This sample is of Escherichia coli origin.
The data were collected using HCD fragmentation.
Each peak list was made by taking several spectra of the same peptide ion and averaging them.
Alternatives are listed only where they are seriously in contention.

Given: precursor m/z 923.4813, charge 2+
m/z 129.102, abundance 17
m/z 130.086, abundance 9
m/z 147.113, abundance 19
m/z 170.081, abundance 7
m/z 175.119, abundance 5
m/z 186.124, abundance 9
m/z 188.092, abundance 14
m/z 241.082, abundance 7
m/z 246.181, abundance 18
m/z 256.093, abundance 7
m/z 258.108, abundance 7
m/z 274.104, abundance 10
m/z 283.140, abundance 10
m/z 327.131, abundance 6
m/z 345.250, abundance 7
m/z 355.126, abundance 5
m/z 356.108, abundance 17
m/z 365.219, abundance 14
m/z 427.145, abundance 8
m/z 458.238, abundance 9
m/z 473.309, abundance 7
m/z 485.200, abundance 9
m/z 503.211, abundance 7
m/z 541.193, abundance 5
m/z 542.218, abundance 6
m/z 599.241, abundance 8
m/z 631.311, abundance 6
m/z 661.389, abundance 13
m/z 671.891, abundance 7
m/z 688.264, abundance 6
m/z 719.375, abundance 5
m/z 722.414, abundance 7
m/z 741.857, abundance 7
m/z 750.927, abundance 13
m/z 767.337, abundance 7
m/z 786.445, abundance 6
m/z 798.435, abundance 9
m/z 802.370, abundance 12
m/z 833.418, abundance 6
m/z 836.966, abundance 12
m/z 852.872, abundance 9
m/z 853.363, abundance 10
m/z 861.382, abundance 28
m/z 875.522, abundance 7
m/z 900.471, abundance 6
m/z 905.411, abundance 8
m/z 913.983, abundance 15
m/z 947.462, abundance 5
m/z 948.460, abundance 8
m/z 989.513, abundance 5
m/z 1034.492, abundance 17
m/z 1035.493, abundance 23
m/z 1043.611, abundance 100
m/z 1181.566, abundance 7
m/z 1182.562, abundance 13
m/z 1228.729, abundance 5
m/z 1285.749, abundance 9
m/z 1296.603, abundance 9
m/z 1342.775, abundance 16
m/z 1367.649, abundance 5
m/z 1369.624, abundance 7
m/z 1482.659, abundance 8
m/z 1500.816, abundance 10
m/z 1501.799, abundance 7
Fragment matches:
147.113: y1 +K
246.181: y2 +V
345.250: y3 +V
473.309: y5 +GA
661.389: y7 +ST
875.522: y9 +TL
1043.611: y11 +PA
274.104: b3 +GDT
503.211: b6 +AGT
129.102: y1-18
130.086: y1-17
256.093: b3-18
327.131: b4-18
485.200: b6-18
542.218: b7-18
599.241: b8-18
Possible peptides:
1. GDTAGTGGK(+58.01)PATLSTGAVVK | secure
Molecular formula: C77H132N22O30; Calculated monoisotopic mass: 1844.9480 Da; Intensity explained: 35%; Backbone bonds with an ion: 9 of 19; Source protein: Elongation factor P (efp, P0A6N4); Position in protein: 144-163; Organism: Escherichia coli; Order not fixed by the main ion series: G1-T3, A4-T6, G7-K9, P10-A11, T12-L13, S14-T15, G16-A17